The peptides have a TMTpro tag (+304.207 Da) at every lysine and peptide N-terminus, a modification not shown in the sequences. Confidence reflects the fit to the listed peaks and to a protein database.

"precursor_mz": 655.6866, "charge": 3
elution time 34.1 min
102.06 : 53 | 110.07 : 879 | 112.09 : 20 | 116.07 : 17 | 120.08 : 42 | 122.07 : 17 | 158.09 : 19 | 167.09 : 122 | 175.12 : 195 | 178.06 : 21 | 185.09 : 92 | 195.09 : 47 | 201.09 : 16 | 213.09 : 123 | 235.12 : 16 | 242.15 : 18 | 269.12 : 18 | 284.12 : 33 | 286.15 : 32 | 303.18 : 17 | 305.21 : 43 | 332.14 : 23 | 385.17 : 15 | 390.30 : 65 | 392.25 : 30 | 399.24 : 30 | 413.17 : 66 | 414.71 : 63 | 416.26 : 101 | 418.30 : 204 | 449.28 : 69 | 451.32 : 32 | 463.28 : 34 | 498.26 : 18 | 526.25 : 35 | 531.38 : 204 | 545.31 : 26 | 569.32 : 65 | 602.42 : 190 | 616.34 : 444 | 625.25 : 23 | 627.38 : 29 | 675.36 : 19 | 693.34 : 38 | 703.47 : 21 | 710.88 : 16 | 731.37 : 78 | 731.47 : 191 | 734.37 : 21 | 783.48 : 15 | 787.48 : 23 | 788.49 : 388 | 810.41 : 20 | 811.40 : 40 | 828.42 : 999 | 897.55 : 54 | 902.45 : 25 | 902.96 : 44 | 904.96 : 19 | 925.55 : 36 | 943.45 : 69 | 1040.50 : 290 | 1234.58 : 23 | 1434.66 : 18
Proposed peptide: LLAEGHPDPDAELQR - confident, 99%
PTMs: only the fixed ones
Chemical formula: C79[13C]7H138N22[15N]2O28
Precursor error: +4.7 ppm
Backbone bonds with an ion: 14 of 14
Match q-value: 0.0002
Source protein: RNA-binding protein 25 (Rbm25, B2RY56)
Order not shown by the fragments: none
Fragment matches: immonium E 102.06; immonium H 110.07; immonium R-NH3 112.09; y1-NH3 158.09; internal-GH-CO 167.09; y1 175.12; internal-PD-CO 185.09; internal-GH 195.09; internal-AE 201.09; internal-PD 213.09; internal-HP 235.12; internal-LQ 242.15; internal-PDA 284.12; y2-NH3 286.15; y2 303.18; tag ion 305.21; a1 390.30; y3-NH3 399.24; internal-PDAE 413.17; y7++ 414.71; y3 416.26; b1 418.30; b6++ 463.28; internal-PDAEL 526.25; b2 531.38; y4 545.31; b8++ 569.32; b3 602.42; y5 616.34; internal-PDPDAE 625.25; b10++ 675.36; a4 703.47; b11++ 710.88; y6 731.37; b4 731.47; b5 788.49; y7-H2O 810.41; y7-NH3 811.40; y7 828.42; a6 897.55; b6 925.55; y8 943.45; y9 1040.50; y11 1234.58; y13 1434.66

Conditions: Species: Mus musculus. Digestion of the proteins employed trypsin. Instrument: Orbitrap Exploris 480; fragmentation: HCD.